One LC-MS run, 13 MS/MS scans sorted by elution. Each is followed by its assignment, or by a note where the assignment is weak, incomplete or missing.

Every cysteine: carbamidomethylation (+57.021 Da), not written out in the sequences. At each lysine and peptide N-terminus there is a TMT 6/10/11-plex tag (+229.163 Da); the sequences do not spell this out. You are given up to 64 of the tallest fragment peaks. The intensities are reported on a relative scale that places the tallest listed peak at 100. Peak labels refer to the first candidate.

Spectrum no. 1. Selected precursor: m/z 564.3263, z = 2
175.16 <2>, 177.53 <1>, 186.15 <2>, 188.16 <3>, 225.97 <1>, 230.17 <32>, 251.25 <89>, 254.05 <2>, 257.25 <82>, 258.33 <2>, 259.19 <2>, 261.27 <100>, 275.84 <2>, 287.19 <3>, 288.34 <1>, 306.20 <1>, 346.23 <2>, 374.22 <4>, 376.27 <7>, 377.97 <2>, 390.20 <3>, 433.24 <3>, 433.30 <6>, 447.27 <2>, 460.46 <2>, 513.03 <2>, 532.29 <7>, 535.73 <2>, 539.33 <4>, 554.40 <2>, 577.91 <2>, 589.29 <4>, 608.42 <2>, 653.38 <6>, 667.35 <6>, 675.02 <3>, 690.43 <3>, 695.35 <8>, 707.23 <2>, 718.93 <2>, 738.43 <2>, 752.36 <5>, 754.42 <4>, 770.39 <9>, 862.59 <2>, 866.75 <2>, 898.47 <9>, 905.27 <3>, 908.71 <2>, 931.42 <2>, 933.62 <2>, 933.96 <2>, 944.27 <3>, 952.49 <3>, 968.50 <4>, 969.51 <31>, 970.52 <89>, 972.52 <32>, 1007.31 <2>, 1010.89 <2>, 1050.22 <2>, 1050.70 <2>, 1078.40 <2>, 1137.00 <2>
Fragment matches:
y1 376.27
y2 433.30
y4 653.38
y5 754.42
b1 287.19
b2 374.22
b4 532.29
b5 695.35
a1 259.19
a2 346.23
a3 447.27
a5 667.35
tag ion 230.17
Top hit: GSTGYGK
Estimated probability: 0.90
Other candidates: none
Modified residues: only the fixed ones | Error: -0.7 ppm | Taxon: Mytilus galloprovincialis

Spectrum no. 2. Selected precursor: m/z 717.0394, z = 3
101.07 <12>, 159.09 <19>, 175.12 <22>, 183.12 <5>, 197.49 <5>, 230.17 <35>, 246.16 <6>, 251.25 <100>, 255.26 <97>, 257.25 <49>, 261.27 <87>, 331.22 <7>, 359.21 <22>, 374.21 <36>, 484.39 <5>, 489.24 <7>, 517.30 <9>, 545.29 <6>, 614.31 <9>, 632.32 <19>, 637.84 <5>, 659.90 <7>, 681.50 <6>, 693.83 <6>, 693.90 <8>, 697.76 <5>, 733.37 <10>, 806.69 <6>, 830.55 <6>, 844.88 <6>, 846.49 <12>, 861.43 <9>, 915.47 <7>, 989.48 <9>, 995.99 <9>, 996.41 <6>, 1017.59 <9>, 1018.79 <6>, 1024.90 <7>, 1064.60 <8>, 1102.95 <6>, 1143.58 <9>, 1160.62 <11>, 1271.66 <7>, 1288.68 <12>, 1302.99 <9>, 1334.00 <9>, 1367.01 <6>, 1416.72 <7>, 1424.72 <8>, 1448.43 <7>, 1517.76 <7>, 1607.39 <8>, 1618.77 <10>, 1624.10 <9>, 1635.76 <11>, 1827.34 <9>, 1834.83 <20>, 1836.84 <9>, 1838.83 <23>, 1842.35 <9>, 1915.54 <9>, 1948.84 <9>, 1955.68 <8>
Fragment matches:
y1 175.12
y2 246.16
y3 374.21
y4 489.24
y5 846.49
y8 1160.62
y9 1288.68
b1 359.21
b2 545.29
b3 632.32
b4 733.37
b5 861.43
b6 989.48
y8-NH3 1143.58
y9-NH3 1271.66
b3-H2O 614.31
a1 331.22
a2 517.30
immonium Q 101.07
immonium W 159.09
tag ion 230.17
Top hit: EWSTQQANEKDQAR
Estimated probability: 0.99
Other candidates: none
Modified residues: only the fixed ones | Error: -0.1 ppm | Taxon: Mytilus galloprovincialis

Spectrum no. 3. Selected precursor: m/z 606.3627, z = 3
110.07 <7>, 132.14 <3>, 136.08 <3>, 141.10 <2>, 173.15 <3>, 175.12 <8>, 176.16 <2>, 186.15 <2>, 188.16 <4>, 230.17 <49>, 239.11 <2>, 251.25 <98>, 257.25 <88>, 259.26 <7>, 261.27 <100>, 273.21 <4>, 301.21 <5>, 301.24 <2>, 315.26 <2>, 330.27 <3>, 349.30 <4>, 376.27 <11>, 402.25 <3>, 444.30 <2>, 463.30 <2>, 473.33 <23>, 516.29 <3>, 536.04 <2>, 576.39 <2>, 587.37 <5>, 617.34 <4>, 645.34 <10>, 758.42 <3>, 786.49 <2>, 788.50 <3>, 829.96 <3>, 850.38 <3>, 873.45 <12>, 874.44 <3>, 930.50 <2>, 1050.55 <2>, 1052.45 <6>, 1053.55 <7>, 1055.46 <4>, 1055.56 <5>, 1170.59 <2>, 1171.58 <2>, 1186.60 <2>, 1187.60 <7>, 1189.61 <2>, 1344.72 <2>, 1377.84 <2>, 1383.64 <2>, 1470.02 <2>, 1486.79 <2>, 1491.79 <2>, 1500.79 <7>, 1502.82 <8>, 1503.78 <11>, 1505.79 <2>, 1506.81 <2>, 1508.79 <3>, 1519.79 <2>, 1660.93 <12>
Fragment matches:
y1 376.27
y2 473.33
y3 587.37
b1 301.21
b2 402.25
b3 516.29
b4 645.34
b5 758.42
b6 873.45
a1 273.21
tag ion 230.17
Top hit: ATNEIDKNPK
Estimated probability: 0.90
Other candidates: none
Modified residues: only the fixed ones | Error: -0.0 ppm | Taxon: Mytilus galloprovincialis

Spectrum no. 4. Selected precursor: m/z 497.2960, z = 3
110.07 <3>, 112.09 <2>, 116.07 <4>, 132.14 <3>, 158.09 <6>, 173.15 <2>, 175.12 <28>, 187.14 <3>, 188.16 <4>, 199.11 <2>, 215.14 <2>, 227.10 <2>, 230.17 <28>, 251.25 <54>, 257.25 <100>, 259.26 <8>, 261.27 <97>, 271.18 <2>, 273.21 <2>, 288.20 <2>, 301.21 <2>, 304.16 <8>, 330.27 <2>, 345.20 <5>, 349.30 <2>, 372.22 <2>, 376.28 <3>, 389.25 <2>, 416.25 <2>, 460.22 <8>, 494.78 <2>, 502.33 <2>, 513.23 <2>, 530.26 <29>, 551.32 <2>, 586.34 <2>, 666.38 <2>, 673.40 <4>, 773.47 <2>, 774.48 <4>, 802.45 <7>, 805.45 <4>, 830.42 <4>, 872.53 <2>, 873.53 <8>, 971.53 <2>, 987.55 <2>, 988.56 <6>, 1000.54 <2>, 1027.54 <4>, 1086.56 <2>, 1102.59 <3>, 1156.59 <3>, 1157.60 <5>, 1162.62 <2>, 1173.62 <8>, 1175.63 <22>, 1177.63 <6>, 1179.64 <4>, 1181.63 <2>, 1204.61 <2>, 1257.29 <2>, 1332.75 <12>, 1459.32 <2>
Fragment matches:
y1 175.12
y2 288.20
y3 389.25
y4 502.33
y6 673.40
b1 345.20
b2 460.22
b5(2+) 494.78
b6(2+) 551.32
y1-NH3 158.09
y2-NH3 271.18
y3-NH3 372.22
immonium R-NH3 112.09
tag ion 230.17
Top hit: DDKGNLTIR
Estimated probability: 0.90
Other candidates: none
Modified residues: only the fixed ones | Error: -0.3 ppm | Taxon: Mytilus galloprovincialis

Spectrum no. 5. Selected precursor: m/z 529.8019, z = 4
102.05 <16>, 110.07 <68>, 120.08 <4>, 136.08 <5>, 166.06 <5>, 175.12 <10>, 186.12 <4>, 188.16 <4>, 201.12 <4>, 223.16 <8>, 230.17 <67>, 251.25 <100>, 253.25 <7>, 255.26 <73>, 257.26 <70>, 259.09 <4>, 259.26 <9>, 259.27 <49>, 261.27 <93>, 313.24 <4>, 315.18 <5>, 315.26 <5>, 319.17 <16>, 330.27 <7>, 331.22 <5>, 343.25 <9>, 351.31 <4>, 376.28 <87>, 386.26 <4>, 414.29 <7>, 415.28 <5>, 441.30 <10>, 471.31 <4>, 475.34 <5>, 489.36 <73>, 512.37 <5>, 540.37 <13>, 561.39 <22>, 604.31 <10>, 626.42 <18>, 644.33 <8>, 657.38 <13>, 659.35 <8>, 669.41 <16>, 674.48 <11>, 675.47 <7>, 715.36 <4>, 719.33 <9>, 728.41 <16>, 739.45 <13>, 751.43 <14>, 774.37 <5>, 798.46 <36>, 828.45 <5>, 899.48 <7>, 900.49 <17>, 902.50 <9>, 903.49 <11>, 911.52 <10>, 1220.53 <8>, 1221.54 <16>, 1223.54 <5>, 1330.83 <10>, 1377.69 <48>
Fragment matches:
y1 376.28
y2 489.36
y3 626.42
b1 331.22
b4 604.31
b5 719.33
b9 1377.69
int DGKE 659.35
immonium E 102.05
immonium H 110.07
tag ion 230.17
Top hit: TTGDDGKEDIHLK
Estimated probability: 0.99
Other candidates: none
Modified residues: only the fixed ones | Error: +0.2 ppm | Taxon: Mytilus galloprovincialis

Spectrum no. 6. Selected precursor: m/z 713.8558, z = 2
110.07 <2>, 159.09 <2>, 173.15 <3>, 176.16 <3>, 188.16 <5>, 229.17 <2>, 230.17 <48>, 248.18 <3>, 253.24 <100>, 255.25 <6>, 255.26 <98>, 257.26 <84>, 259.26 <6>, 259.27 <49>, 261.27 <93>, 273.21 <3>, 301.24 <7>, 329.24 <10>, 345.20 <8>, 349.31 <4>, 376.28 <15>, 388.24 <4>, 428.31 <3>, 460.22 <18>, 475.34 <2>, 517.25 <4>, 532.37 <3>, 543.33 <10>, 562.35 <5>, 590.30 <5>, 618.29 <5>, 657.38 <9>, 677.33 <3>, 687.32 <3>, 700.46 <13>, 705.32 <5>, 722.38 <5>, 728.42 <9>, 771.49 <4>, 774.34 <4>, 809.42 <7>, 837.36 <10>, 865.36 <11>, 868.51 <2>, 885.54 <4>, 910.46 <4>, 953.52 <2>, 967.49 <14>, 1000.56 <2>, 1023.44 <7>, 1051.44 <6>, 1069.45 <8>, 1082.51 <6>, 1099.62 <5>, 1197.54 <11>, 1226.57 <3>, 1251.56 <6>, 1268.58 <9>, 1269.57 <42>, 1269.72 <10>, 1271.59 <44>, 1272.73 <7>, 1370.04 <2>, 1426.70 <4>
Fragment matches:
y1 376.28
y2 562.35
y3 722.38
y4 809.42
y5 910.46
y6 967.49
y7 1082.51
b1 345.20
b2 460.22
b3 517.25
b4 618.29
b5 705.32
b6 865.36
b7 1051.44
b5-H2O 687.32
a4 590.30
a5 677.33
a6 837.36
a7 1023.44
precursor 1426.70
immonium W 159.09
tag ion 230.17
Top hit: DDGTSCWK
Estimated probability: 0.90
Other candidates: none
Modified residues: only the fixed ones | Error: +0.4 ppm
Probable co-eluting peptide: VVDNAPAGVK (2+), giving b2 428.31, y2 475.34, y3 532.37, b3 543.33, b4 657.38, y5 700.46, b5 728.42, y6 771.49, y7 885.54, b8 953.52, y8 1000.56

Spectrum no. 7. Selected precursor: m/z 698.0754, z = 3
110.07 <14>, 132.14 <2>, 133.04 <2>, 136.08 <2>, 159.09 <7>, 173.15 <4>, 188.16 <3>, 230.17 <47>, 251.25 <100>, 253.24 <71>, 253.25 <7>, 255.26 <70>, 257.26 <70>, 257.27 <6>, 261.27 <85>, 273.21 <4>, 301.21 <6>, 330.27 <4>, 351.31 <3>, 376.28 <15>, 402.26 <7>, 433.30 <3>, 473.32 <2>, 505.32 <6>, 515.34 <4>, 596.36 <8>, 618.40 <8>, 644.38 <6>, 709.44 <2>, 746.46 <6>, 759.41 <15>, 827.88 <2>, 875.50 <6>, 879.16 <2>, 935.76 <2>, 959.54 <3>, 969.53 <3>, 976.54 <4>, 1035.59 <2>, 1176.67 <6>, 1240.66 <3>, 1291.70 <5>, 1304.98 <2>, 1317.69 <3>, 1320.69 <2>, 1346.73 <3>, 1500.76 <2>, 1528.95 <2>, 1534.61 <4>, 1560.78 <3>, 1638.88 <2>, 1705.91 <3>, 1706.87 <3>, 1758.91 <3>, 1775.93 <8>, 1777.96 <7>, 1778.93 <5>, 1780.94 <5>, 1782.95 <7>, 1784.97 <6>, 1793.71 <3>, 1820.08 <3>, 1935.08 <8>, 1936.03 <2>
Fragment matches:
y1 376.28
y2 505.32
y3 618.40
y4 746.46
y5 875.50
y6 976.54
b1 301.21
b2 402.26
b3 515.34
b4 644.38
b5 759.41
a1 273.21
tag ion 230.17
Top hit: ATLEDKTEQLEK
Estimated probability: 0.90
Other candidates: none
Modified residues: only the fixed ones | Error: +0.6 ppm | Taxon: Mytilus galloprovincialis

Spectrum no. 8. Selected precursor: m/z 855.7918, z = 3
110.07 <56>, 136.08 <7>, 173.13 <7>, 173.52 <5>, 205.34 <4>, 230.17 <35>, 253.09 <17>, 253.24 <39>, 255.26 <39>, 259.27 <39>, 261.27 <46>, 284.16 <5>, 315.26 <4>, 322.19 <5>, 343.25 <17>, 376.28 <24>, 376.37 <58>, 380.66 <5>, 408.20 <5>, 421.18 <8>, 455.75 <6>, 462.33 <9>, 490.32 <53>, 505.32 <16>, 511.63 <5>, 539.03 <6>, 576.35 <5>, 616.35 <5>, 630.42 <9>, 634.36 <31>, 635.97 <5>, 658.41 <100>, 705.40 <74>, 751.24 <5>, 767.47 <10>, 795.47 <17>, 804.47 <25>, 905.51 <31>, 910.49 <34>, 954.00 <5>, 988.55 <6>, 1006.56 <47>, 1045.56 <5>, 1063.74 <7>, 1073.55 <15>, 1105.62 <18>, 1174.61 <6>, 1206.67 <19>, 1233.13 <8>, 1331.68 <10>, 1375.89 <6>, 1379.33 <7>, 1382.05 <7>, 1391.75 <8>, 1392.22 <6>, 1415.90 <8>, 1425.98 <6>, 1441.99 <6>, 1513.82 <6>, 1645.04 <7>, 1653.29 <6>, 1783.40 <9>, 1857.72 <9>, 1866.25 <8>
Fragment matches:
y1 376.28
y2 505.32
y3 634.36
y4 705.40
y5 804.47
y6 905.51
y7 1006.56
y8 1105.62
y9 1206.67
y11 1391.75
b1 343.25
b2 490.32
b4 658.41
b5 795.47
b6 910.49
b6(2+) 455.75
b7 1073.55
b8 1174.61
y3-H2O 616.35
y7-H2O 988.55
a1 315.26
a2 462.33
a4 630.42
a5 767.47
a7 1045.56
int HD 253.09
int PAHD 421.18
immonium H 110.07
immonium Y 136.08
tag ion 230.17
Top hit: LFPAHDYTGQTVTTVAEEK
Estimated probability: 0.99
Other candidates: none
Modified residues: only the fixed ones | Error: +0.3 ppm | Taxon: Mytilus galloprovincialis

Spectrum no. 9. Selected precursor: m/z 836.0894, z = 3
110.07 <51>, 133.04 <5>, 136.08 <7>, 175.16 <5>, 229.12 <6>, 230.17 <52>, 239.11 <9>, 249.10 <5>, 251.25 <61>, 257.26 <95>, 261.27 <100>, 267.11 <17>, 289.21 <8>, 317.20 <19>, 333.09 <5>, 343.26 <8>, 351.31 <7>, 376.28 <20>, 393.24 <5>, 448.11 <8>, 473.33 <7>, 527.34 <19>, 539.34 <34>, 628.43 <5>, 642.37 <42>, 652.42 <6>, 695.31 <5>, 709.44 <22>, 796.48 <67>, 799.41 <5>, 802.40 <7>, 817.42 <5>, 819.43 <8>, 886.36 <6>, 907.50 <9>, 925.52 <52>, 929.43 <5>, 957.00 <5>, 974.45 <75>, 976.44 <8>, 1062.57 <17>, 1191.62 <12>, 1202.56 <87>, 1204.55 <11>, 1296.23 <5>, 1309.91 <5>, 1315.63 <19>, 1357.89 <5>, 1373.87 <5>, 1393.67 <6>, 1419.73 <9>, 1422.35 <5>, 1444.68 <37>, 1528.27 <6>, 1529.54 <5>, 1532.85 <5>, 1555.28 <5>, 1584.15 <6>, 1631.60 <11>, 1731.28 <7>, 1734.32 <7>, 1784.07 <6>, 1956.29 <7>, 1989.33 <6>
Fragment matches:
y1 376.28
y2 539.34
y3 652.42
y4 709.44
y5 796.48
y6 925.52
y7 1062.57
y8 1191.62
y10 1419.73
b1 317.20
b3 527.34
b4 642.37
b5 802.40
b7 974.45
b9 1202.56
b10 1315.63
b11 1444.68
y6-H2O 907.50
a1 289.21
int LD 229.12
int EH-CO 239.11
int EH-H2O 249.10
int EH 267.11
int DCG 333.09
int DCGD 448.11
immonium H 110.07
immonium C(cam) 133.04
immonium Y 136.08
tag ion 230.17
Top hit: SPLDCGDIDIEHESGIYK
Estimated probability: 0.99
Other candidates: none
Modified residues: only the fixed ones | Error: +0.0 ppm

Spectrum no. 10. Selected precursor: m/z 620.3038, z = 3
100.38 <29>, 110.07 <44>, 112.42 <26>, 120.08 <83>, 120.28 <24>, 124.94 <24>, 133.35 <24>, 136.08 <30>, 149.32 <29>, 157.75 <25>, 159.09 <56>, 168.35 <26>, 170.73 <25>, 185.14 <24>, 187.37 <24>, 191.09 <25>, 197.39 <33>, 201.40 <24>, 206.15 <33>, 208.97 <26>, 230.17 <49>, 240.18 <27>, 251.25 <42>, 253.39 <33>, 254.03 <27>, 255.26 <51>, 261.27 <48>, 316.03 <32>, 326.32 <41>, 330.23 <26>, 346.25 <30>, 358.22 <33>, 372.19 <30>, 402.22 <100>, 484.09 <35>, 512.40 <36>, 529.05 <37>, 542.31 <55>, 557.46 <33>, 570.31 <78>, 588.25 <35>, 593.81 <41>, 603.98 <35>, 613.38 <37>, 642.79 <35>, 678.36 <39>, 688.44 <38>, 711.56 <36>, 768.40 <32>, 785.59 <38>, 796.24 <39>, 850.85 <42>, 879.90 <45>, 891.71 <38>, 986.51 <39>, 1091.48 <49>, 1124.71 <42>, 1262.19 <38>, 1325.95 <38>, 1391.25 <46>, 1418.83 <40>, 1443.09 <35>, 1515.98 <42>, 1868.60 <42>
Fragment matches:
y8 1091.48
b2 402.22
b4 570.31
b6 768.40
b8 986.51
a4 542.31
immonium F 120.08
immonium Y 136.08
immonium W 159.09
tag ion 230.17
Top hit: GDPAPTFAWYYADR
Estimated probability: 0.90
Other candidates: none
Modified residues: only the fixed ones | Error: +0.4 ppm | Taxon: Mytilus galloprovincialis

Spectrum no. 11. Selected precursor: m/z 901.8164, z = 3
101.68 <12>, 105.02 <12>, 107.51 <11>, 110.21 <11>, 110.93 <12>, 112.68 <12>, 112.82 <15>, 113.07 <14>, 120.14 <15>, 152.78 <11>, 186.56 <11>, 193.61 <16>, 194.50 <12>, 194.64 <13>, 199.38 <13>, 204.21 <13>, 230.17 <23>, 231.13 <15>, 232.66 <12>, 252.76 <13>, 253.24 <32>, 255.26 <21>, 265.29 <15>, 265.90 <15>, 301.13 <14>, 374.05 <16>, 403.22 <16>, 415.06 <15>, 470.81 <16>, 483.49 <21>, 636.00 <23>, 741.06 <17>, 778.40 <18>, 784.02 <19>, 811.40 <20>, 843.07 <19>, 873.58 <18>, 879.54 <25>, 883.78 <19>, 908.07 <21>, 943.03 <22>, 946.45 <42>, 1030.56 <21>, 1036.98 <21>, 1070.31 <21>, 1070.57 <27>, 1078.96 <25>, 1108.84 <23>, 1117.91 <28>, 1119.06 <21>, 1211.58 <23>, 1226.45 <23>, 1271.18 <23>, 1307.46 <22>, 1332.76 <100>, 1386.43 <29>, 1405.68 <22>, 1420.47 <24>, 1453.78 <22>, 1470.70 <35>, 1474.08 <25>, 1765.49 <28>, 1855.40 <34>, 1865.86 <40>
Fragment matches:
y3 403.22
y7 879.54
y11 1332.76
b6 946.45
y3-NH3(2+) 193.61
tag ion 230.17
Top hit: ELCGQEPNITPQIDHLLILDR
Estimated probability: 0.60
Other candidates: none

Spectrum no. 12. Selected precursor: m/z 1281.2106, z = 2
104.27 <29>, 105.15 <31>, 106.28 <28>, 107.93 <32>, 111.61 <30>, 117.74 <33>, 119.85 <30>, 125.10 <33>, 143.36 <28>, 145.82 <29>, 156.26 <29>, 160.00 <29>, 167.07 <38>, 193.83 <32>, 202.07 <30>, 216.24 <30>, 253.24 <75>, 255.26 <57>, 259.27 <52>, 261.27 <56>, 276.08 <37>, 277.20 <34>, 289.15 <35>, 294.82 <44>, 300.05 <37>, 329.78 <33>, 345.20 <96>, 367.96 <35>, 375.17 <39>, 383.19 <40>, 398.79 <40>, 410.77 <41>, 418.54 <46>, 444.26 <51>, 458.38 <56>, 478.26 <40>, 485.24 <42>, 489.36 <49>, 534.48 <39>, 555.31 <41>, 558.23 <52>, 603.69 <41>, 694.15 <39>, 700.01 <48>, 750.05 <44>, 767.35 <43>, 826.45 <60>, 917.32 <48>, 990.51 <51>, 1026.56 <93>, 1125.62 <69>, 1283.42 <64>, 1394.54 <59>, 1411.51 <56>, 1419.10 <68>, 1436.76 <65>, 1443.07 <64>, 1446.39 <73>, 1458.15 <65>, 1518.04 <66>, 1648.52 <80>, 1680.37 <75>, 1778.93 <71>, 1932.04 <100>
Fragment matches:
y2 489.36
y11 1436.76
b1 345.20
b2 444.26
b6 826.45
b8 1026.56
b9 1125.62
Top hit: DVPGLDTVVPLESTAAYDIK
Estimated probability: 0.90
Other candidates: none
Modified residues: only the fixed ones | Error: +1.0 ppm | Taxon: Mytilus galloprovincialis

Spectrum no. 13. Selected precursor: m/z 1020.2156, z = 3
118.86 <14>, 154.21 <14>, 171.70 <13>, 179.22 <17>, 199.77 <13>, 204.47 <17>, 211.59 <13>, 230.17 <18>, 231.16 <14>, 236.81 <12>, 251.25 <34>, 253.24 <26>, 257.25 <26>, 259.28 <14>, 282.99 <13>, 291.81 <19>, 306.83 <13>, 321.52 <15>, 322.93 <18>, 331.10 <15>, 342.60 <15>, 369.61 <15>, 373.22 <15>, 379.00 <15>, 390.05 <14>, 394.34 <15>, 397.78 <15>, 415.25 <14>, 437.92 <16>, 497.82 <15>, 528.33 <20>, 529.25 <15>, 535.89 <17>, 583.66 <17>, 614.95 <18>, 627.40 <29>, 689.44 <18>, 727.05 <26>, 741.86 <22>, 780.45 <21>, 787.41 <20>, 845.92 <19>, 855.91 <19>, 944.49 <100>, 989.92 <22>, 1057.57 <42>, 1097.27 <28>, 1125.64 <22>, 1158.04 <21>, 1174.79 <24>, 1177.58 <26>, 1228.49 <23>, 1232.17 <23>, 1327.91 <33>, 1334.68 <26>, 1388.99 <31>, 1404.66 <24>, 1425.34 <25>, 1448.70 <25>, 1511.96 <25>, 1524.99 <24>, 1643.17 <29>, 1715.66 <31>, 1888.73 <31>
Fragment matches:
y10 1448.70
b2 415.25
b3 528.33
b4 627.40
b7 944.49
b8 1057.57
tag ion 230.17
Top hit: GQLVSDDLVVELIDENLGKPMCR
Estimated probability: 0.90
Other candidates: none
Modified residues: only the fixed ones | Error: +0.2 ppm | Taxon: Mytilus galloprovincialis

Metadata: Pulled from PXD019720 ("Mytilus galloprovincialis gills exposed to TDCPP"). Sample from Mytilus galloprovincialis. Sample conditions: run type: fraction series; material: gills; mixed conditions: control, solvent control (acetone) and TDCPP 10 µg/L at 7 and 28 days; extract: high pH reversed-phase peptide fraction; fraction: fraction 4. Proteolysis: trypsin. The peptides were measured on LTQ Orbitrap Elite.